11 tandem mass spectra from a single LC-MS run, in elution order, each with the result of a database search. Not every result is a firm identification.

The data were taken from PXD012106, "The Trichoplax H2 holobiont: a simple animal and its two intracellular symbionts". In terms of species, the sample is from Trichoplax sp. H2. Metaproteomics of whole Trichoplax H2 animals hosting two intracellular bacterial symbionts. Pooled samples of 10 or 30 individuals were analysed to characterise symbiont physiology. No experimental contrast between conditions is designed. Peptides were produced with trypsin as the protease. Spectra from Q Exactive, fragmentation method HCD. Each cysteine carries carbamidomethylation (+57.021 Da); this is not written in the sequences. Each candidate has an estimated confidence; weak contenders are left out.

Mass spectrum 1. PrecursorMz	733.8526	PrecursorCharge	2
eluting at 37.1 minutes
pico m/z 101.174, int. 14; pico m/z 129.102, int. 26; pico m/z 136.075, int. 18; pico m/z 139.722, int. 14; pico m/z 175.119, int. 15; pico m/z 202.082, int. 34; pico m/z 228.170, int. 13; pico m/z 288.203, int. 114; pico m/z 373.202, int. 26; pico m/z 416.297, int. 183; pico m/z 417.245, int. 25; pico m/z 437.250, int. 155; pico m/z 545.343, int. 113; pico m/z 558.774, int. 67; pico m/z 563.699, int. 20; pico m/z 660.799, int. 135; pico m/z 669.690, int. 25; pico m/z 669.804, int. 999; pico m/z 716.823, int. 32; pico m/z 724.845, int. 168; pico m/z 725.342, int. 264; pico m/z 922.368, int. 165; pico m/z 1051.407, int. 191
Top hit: SNYNDRGDEIRK (good, 90%)
Modified residues: none
Mass error: -0.2 ppm
Order taken from the database: S1-N2, Y3-D5, R6-D8, I10-R11
Labelled peaks: 129.102 is y1-H2O, 136.075 is imm(Y), 202.082 is b2, 416.297 is y3, 437.250 is y7++, 545.343 is y4, 660.799 is b11++, 724.845 is parent-H2O++, 725.342 is parent-NH3++, 922.368 is b8, 1051.407 is b9

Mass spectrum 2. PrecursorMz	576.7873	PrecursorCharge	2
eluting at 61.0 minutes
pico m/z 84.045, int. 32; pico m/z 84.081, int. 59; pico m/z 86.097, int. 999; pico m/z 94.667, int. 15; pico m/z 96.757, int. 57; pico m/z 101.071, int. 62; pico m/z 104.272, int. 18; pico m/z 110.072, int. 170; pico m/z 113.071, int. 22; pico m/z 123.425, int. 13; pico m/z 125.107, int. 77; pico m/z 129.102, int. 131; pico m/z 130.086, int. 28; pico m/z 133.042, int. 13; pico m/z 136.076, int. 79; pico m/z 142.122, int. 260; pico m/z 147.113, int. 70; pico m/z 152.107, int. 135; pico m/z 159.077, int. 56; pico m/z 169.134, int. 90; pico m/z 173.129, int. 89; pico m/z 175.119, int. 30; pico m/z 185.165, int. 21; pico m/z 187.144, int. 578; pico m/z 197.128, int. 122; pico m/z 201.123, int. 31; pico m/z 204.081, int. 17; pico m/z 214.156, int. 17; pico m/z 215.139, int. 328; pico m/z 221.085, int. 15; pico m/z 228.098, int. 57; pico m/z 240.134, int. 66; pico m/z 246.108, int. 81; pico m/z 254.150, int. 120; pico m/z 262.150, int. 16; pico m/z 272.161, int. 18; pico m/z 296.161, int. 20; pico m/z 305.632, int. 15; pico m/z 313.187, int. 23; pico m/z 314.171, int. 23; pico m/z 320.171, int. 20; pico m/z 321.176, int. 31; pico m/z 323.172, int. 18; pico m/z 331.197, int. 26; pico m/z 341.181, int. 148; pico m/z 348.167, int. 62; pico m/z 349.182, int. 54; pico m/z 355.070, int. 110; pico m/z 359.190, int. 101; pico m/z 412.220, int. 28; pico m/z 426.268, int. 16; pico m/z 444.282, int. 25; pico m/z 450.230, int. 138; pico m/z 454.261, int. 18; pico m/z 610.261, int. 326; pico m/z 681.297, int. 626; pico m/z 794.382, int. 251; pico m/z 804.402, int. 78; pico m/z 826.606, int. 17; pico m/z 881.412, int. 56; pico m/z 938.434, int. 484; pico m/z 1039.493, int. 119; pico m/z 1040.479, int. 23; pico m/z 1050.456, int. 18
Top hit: LTGSLACTSSR (firm, 99%)
Modified residues: only the fixed ones
Mass error: -0.4 ppm
Order taken from the database: none
Labelled peaks: 86.097 is imm(L/I), 133.042 is imm(C(cam)), 159.077 is internal-TG, 173.129 is internal-SL-CO, 175.119 is y1, 187.144 is a2, 197.128 is b2-H2O, 201.123 is internal-SL, 215.139 is b2, 228.098 is internal-TGS-H2O, 246.108 is internal-TGS, 254.150 is b3-H2O, 262.150 is y2, 272.161 is b3, 305.632 is y5++, 331.197 is a4, 341.181 is b4-H2O, 349.182 is y3, 359.190 is b4, 450.230 is y4, 454.261 is b5-H2O, 610.261 is y5, 681.297 is y6, 794.382 is y7, 804.402 is b8, 881.412 is y8, 938.434 is y9, 1039.493 is y10

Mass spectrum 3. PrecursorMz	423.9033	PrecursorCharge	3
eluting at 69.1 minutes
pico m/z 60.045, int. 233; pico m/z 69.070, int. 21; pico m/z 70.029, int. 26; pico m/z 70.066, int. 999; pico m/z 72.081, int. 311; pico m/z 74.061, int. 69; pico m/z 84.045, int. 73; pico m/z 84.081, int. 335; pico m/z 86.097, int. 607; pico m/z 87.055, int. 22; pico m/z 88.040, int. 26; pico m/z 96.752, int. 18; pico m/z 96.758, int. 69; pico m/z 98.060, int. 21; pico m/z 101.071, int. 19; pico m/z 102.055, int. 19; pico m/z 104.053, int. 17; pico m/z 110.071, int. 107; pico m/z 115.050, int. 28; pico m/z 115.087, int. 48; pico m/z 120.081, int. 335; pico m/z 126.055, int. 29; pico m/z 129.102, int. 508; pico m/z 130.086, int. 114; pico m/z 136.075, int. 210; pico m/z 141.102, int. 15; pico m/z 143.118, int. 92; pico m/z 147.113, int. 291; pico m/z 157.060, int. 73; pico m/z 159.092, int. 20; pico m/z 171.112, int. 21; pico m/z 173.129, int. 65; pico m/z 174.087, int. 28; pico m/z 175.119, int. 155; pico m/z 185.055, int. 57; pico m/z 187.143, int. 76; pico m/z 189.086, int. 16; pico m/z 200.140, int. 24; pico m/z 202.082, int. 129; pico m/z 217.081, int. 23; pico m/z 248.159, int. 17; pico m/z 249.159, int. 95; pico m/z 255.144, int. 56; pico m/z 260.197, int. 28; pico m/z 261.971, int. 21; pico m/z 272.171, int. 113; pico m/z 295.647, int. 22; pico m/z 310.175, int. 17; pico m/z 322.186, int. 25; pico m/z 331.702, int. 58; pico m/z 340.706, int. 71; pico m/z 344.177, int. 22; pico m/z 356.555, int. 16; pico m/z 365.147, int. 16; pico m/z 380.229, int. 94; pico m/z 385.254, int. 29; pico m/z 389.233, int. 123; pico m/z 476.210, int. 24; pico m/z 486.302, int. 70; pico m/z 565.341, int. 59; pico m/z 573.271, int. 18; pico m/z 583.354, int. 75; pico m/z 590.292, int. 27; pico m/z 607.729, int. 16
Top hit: SNYKPPPTIPR (firm, 99%)
Modified residues: none
Mass error: +0.3 ppm
Order taken from the database: S1-N2
Labelled peaks: 60.045 is a1, 70.066 is imm(P), 74.061 is imm(T), 84.081 is imm(K-NH3), 86.097 is imm(L/I), 87.055 is imm(N), 136.075 is imm(Y), 174.087 is a2, 175.119 is y1, 185.055 is b2-NH3, 202.082 is b2, 255.144 is y2-NH3, 272.171 is y2, 295.647 is b5++, 331.702 is y6-H2O++, 340.706 is y6++, 344.177 is b6++, 365.147 is b3, 380.229 is y7-H2O++, 385.254 is y3, 389.233 is y7++, 476.210 is b4-NH3, 486.302 is y4, 565.341 is y5-H2O, 573.271 is b5-NH3, 583.354 is y5, 590.292 is b5

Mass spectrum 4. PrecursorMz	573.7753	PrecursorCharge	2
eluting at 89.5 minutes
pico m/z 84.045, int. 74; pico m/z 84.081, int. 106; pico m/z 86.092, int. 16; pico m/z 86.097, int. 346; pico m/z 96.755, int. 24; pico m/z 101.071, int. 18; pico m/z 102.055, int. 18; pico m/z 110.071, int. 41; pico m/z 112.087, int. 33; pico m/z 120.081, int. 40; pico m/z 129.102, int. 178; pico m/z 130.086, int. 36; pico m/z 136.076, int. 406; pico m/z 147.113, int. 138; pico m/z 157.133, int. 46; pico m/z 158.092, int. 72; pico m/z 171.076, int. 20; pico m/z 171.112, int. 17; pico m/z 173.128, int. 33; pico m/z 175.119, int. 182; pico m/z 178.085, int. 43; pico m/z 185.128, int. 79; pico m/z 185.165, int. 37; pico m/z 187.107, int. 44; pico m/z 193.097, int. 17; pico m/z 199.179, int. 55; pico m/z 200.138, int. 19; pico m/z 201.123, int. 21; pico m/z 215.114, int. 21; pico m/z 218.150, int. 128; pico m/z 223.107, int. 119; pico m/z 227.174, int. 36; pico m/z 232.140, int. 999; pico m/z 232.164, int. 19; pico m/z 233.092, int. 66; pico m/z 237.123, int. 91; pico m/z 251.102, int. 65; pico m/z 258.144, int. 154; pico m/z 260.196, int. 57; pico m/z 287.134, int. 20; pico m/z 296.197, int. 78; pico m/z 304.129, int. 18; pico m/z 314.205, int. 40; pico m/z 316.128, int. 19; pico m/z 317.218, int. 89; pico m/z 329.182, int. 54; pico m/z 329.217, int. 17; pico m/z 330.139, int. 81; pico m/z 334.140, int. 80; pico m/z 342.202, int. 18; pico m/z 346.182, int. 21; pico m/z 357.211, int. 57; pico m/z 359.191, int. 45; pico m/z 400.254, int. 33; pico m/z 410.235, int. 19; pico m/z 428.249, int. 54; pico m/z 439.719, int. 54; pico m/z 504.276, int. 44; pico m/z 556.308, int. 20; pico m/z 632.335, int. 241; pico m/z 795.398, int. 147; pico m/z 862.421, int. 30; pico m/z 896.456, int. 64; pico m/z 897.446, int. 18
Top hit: YSTYGASLER (firm, 99%)
Modified residues: none
Mass error: +0.6 ppm
Order taken from the database: Y1-S2, G5-A6, S7-E9
Labelled peaks: 84.045 is imm(E-H2O), 86.097 is imm(L/I), 102.055 is imm(E), 112.087 is imm(R-NH3), 136.076 is imm(Y), 158.092 is y1-NH3, 175.119 is y1, 223.107 is a2, 233.092 is b2-H2O, 251.102 is b2, 287.134 is y2-NH3, 329.182 is internal-GASL, 334.140 is b3-H2O, 439.719 is y8-H2O++, 504.276 is y4, 632.335 is y6, 795.398 is y7

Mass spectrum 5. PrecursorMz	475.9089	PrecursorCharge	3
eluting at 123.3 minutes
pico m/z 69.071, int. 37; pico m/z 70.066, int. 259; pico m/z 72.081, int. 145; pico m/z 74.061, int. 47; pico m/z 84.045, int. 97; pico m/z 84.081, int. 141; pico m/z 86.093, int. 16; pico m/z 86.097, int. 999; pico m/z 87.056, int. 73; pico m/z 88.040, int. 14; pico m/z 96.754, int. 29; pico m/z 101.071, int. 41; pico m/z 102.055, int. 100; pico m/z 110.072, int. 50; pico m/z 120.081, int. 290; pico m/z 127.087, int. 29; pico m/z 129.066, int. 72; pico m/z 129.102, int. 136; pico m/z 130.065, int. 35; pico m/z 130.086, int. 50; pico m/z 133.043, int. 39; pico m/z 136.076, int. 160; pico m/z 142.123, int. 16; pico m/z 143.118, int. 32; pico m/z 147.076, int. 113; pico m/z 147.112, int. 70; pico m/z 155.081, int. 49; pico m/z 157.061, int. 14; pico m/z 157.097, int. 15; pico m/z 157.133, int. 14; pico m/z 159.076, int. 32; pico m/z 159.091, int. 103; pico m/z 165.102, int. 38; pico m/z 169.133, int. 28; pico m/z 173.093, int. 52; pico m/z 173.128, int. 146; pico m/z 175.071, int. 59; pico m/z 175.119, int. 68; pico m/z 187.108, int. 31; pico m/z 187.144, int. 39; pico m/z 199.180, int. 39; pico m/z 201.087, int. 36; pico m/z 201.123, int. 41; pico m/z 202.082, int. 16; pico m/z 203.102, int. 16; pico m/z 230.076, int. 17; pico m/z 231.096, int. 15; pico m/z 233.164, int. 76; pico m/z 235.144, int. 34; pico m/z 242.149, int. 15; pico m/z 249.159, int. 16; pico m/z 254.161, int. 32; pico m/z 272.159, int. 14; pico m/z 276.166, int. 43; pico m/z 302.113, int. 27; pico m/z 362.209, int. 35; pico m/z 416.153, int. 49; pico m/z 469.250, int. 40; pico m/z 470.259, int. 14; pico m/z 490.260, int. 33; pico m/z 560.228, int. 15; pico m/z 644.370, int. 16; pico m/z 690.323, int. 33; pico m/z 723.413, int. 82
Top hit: SSNDWIPRPPEK (good, 90%)
Modified residues: none
Mass error: +0.0 ppm
Order taken from the database: N3-I6, P7-R8, P10-E11
Labelled peaks: 70.066 is imm(P), 74.061 is y1++, 84.045 is imm(E-H2O), 84.081 is imm(K-NH3), 86.097 is imm(L/I), 87.056 is imm(N), 88.040 is imm(D), 102.055 is imm(E), 129.102 is y1-H2O, 130.086 is y1-NH3, 147.076 is a2, 147.112 is y1, 157.061 is b2-H2O, 159.091 is imm(W), 175.071 is b2, 187.108 is y3++, 202.082 is internal-SN, 230.076 is internal-ND, 254.161 is internal-PR, 302.113 is internal-DW, 362.209 is y6++, 416.153 is internal-NDW, 470.259 is y4, 723.413 is y6

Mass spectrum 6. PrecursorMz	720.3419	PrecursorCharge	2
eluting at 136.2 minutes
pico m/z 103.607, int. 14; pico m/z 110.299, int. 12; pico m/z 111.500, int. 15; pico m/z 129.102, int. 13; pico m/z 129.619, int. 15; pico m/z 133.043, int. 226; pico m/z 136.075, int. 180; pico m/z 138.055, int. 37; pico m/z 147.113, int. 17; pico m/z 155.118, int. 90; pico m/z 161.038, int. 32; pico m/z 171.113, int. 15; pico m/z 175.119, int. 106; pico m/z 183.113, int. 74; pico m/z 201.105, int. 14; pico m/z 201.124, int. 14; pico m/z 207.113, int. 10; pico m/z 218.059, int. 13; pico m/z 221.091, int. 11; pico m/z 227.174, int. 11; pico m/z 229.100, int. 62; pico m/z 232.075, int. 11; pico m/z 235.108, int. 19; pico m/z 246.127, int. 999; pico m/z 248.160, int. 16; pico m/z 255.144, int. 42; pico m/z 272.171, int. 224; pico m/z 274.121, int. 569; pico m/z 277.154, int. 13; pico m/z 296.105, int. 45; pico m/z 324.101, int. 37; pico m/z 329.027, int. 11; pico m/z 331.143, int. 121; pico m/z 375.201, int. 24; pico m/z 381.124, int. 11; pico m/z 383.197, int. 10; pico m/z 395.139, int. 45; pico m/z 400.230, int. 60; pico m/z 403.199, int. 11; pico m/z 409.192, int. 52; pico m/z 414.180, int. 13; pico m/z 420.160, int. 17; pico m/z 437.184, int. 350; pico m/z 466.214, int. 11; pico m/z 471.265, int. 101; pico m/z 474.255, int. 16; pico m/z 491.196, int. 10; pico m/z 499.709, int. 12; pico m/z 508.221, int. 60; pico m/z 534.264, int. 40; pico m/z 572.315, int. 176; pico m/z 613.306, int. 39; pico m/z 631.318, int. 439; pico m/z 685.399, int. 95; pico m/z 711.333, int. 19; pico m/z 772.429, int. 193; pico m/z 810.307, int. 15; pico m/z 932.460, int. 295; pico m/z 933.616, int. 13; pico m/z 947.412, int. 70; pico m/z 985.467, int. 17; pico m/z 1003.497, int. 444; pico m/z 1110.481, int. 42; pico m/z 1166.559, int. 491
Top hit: CLYACSLTAQPR (firm, 99%)
Modified residues: only the fixed ones
Mass error: -0.3 ppm
Order taken from the database: C1-L2
Labelled peaks: 133.043 is a1, 136.075 is imm(Y), 175.119 is y1, 183.113 is internal-SL-H2O, 201.124 is internal-SL, 207.113 is internal-YA-CO, 232.075 is internal-AC, 235.108 is internal-YA, 246.127 is a2, 255.144 is y2-NH3, 272.171 is y2, 274.121 is b2, 277.154 is internal-LY, 395.139 is internal-YAC, 400.230 is y3, 409.192 is a3, 437.184 is b3, 471.265 is y4, 508.221 is b4, 572.315 is y5, 631.318 is y11-H2O++, 685.399 is y6, 711.333 is parent-H2O++, 772.429 is y7, 932.460 is y8, 1003.497 is y9, 1166.559 is y10
Probably mixed in: LGCYSNDPPFDR (2+, m/z 720.81): 171.113 is b2, 331.143 is b3, 534.264 is y4, 810.307 is b7, 1110.481 is y9

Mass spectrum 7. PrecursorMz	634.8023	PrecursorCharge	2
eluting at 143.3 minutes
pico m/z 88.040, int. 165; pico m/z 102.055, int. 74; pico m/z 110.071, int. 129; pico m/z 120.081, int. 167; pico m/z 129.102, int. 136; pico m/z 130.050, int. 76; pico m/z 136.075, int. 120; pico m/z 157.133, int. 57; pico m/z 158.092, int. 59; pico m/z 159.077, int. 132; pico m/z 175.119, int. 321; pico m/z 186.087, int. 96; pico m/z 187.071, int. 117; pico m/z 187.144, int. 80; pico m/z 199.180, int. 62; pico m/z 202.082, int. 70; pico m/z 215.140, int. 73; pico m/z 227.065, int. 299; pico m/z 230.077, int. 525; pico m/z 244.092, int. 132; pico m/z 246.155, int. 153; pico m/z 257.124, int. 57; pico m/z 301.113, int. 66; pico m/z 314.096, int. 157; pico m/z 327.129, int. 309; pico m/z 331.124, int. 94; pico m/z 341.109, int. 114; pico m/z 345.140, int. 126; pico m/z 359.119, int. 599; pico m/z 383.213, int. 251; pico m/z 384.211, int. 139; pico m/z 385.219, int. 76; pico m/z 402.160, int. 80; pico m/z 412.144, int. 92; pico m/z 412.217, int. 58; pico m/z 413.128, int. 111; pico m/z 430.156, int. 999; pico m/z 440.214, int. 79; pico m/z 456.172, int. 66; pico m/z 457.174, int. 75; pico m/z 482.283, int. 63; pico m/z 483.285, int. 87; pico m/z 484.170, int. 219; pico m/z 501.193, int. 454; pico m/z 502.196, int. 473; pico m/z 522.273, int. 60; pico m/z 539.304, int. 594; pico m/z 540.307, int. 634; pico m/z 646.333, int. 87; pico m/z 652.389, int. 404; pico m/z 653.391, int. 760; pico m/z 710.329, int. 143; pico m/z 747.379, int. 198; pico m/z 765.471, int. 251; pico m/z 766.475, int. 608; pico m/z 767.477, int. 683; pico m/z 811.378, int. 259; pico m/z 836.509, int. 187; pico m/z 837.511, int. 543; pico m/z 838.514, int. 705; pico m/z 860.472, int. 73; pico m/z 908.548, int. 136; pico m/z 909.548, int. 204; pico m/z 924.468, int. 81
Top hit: DAGTITGMTVM[Oxidation]R (fair, 70%); DAGTITGM[Oxidation]TVMR (speculative, 15%)
These differ only in where the modification sits.
Labelled peaks for the leading candidate: 88.040 is a1, 158.092 is y1-NH3, 159.077 is a2, 175.119 is y1, 187.071 is b2, 244.092 is b3, 327.129 is b4-H2O, 345.140 is b4, 440.214 is b5-H2O, 522.273 is y4, 646.333 is y6-CH4SO, 710.329 is y6, 747.379 is y7-CH4SO, 811.378 is y7, 924.468 is y8

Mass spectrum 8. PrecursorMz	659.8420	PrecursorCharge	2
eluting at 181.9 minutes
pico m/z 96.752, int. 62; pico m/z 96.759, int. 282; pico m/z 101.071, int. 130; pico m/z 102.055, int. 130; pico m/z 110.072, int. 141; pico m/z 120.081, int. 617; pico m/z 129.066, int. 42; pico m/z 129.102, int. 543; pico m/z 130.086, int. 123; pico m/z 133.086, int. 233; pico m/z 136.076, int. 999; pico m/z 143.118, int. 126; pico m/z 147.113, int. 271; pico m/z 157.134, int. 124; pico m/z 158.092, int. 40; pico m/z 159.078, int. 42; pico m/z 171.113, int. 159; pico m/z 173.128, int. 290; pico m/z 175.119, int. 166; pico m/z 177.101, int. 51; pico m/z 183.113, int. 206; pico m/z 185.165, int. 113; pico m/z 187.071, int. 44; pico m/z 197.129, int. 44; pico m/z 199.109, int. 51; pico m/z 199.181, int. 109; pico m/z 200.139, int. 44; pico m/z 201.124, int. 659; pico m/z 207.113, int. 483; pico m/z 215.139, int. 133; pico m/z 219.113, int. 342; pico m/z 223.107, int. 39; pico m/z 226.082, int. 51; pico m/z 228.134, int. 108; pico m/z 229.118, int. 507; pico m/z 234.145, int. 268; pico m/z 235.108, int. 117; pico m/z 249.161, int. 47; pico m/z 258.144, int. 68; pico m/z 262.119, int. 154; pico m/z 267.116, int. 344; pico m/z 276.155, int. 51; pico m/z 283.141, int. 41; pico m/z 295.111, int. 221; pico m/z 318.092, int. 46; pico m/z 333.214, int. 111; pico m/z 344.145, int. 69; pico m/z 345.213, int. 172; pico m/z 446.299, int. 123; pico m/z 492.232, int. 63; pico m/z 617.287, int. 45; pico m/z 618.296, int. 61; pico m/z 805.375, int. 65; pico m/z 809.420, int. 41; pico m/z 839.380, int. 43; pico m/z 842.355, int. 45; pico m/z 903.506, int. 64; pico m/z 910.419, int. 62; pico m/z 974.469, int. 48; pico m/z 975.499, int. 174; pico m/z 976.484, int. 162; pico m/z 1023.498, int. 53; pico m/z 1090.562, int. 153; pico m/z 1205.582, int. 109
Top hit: LDDSDDLVIVSK (firm, 99%)
Modified residues: none
Mass error: +2.3 ppm
Order taken from the database: S4-V8
Labelled peaks: 129.102 is y1-H2O, 130.086 is y1-NH3, 147.113 is y1, 201.124 is a2, 229.118 is b2, 234.145 is y2, 318.092 is internal-DDS, 333.214 is y3, 344.145 is b3, 446.299 is y4, 1090.562 is y10, 1205.582 is y11

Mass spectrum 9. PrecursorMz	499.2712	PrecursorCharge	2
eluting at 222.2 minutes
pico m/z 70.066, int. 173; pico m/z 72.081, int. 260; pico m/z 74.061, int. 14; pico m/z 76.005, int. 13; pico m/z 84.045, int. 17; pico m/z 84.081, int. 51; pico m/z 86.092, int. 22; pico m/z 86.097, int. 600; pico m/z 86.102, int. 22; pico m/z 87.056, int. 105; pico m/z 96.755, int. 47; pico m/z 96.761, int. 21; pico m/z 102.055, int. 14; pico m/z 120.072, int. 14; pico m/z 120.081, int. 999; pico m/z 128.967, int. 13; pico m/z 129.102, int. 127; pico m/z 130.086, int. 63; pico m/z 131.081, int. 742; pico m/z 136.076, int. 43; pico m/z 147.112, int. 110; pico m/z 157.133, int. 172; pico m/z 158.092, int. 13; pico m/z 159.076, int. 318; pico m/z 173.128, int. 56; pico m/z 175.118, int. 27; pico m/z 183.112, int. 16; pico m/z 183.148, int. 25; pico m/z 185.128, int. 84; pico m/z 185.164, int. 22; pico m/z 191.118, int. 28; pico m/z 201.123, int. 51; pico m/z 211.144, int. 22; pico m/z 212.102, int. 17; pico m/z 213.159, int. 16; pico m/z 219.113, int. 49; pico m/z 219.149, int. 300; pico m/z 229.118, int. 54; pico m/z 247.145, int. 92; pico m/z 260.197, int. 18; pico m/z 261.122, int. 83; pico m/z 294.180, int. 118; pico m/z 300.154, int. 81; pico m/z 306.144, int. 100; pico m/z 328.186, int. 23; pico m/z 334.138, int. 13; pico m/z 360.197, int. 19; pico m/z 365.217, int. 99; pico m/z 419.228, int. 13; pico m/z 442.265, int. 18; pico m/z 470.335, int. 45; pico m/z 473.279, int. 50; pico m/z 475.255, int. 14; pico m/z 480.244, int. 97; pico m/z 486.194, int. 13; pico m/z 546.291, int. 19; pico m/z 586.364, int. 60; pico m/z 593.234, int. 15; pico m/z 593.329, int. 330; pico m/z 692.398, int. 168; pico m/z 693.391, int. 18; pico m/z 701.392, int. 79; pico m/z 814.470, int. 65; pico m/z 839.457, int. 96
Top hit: SAFVLDAFK (firm, 99%)
Modified residues: none
Mass error: -0.2 ppm
Order taken from the database: S1-A2
Labelled peaks: 72.081 is imm(V), 84.081 is imm(K-NH3), 86.097 is imm(L/I), 120.081 is imm(F), 129.102 is y1-H2O, 130.086 is y1-NH3, 131.081 is a2, 147.112 is y1, 159.076 is b2, 185.164 is internal-VL-CO, 191.118 is internal-AF-CO, 201.123 is internal-LD-CO, 213.159 is internal-VL, 219.113 is internal-AF, 219.149 is internal-FV-CO, 229.118 is internal-LD, 247.145 is internal-FV, 294.180 is y2, 300.154 is internal-LDA, 306.144 is b3, 328.186 is internal-VLD, 334.138 is internal-DAF, 365.217 is y3, 475.255 is internal-FVLD, 480.244 is y4, 593.329 is y5, 692.398 is y6, 839.457 is y7
Probably mixed in: AIIDILANR (2+, m/z 499.80): 175.118 is y1, 185.128 is b2, 360.197 is y3, 473.279 is y4, 586.364 is y5, 701.392 is y6, 814.470 is y7

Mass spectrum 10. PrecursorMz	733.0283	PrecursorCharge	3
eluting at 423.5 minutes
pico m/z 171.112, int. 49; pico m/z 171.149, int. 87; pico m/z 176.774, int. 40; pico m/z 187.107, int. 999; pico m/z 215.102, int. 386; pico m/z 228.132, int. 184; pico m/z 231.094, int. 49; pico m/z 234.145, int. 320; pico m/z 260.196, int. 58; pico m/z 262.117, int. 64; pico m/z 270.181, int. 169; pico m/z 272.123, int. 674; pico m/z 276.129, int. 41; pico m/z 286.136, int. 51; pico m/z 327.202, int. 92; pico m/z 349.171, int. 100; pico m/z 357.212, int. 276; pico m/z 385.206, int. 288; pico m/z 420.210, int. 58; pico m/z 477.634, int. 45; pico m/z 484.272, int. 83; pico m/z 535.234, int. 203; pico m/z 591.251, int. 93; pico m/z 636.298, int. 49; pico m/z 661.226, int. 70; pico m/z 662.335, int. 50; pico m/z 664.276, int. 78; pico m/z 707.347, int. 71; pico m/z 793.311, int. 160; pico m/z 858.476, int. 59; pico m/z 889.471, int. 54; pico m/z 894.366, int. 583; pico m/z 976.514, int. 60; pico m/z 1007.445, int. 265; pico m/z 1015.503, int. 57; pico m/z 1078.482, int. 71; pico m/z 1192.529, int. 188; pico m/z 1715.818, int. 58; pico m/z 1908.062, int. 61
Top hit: DVGIVVQFFNALTEEDADSK (firm, 99%)
Modified residues: none
Mass error: +2.0 ppm
Order taken from the database: D1-V2, V6-F8, S19-K20
Labelled peaks: 171.112 is internal-GI, 187.107 is a2, 215.102 is b2, 228.132 is internal-VQ, 231.094 is internal-TE, 234.145 is y2, 262.117 is internal-FN, 270.181 is internal-VGI, 272.123 is b3, 327.202 is internal-VVQ, 349.171 is y3, 357.212 is a4, 385.206 is b4, 420.210 is y4, 484.272 is b5, 535.234 is y5, 664.276 is y6, 793.311 is y7, 858.476 is b8, 894.366 is y8, 1007.445 is y9, 1078.482 is y10, 1192.529 is y11

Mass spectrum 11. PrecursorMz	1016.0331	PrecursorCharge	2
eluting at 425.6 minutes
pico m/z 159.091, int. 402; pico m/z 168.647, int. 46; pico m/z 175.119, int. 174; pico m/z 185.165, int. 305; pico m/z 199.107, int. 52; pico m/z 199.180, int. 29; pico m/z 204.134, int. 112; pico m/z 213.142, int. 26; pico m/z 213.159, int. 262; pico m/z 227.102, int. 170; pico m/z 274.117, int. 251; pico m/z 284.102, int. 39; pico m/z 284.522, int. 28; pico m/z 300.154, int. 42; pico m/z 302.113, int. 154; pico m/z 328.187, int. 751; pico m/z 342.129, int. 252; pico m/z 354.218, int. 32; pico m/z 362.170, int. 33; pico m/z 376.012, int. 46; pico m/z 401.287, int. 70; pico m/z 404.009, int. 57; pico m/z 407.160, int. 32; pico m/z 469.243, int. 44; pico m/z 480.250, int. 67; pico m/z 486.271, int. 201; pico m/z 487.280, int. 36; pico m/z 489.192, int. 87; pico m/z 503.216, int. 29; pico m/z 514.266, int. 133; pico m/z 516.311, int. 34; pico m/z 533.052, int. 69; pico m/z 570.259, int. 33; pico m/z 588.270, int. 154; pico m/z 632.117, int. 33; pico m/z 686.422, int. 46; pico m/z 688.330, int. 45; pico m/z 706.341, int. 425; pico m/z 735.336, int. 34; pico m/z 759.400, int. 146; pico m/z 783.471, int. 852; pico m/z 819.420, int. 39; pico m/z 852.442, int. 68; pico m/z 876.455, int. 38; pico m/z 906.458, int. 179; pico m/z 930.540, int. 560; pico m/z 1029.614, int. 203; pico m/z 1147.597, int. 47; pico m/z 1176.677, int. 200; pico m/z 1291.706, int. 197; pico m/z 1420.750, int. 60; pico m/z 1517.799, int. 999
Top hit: VLDWPEDFVFPGLDILR (firm, 99%)
Modified residues: none
Mass error: +0.2 ppm
Order taken from the database: V1-L2, G12-L13
Labelled peaks: 159.091 is imm(W), 175.119 is y1, 185.165 is a2, 199.107 is internal-PE-CO, 213.159 is b2, 227.102 is internal-PE, 274.117 is internal-DW-CO, 302.113 is internal-DW, 328.187 is b3, 342.129 is internal-PED, 362.170 is internal-DFV, 401.287 is y3, 486.271 is a4, 514.266 is b4, 516.311 is y4, 588.270 is internal-PEDFV, 686.422 is y6, 735.336 is internal-PEDFVF, 759.400 is y13++, 783.471 is y7, 852.442 is y14++, 930.540 is y8, 1029.614 is y9, 1176.677 is y10, 1291.706 is y11, 1420.750 is y12, 1517.799 is y13